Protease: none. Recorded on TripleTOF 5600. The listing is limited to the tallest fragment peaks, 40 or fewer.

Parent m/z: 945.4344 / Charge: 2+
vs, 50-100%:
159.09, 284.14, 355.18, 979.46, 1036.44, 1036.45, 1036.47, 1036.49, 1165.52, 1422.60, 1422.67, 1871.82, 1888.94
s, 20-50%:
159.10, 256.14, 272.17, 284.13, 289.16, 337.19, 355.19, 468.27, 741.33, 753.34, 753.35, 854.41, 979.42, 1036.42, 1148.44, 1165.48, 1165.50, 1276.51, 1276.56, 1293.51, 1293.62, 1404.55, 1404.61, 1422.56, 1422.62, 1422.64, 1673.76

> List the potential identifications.
APWIEQEGPEYWDRN (99%)

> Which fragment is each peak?
289.16,y2
753.34,y5
979.42,y7
1036.45,y8
1165.50,y9
1422.60,y11
355.18,b3
468.27,b4
854.41,b7
1276.51,y10-NH3
159.09,W immonium